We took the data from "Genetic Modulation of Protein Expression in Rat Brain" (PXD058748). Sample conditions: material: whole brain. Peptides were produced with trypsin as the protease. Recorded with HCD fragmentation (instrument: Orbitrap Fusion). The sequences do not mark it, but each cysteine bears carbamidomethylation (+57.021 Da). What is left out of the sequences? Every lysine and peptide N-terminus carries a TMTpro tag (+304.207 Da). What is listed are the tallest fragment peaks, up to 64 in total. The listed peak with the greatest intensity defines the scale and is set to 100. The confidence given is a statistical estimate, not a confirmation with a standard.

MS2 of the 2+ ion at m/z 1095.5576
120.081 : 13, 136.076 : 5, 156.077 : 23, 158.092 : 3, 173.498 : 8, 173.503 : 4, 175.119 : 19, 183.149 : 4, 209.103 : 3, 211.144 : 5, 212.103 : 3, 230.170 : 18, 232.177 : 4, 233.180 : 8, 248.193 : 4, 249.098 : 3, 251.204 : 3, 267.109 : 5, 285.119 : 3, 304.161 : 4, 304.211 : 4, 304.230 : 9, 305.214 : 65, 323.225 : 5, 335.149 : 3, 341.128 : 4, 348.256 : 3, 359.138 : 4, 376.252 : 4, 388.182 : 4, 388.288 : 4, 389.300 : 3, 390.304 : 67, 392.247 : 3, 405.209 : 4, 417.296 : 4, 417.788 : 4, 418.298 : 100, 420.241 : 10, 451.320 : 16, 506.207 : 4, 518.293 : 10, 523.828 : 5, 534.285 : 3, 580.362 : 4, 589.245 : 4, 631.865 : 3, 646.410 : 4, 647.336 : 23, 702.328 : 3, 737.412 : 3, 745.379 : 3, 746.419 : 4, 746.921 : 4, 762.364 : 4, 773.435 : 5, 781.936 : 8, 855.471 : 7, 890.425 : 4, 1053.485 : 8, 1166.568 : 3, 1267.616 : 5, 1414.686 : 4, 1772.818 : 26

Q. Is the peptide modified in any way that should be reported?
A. No, there is none to report.

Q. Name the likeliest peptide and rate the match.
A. {"IPTCFTLYQDEITER": "very high, 99%"}

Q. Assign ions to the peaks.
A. 175.119 is y1; 304.161 is y2; 405.209 is y3; 518.293 is y4; 647.336 is y5; 762.364 is y6; 890.425 is y7; 1053.485 is y8; 1166.568 is y9; 1267.616 is y10; 1414.686 is y11; 1772.818 is y14; 418.298 is b1; 158.092 is y1-NH3; 388.182 is y3-NH3; 390.304 is a1; 341.128 is int. PTC-H2O; 359.138 is int. PTC; 506.207 is int. PTCF; 120.081 is F immonium; 136.076 is Y immonium; 305.214 is whole tag

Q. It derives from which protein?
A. Autophagy protein 5 (Atg5, Q3MQ06), residues 16 to 30.

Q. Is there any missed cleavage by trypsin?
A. No, none.

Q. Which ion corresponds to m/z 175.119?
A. What appears at m/z 175.119 is y1, namely the last residue (R), charge 1+.

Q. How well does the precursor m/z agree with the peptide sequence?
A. The expected m/z is 1095.5572, making the error +0.3 ppm.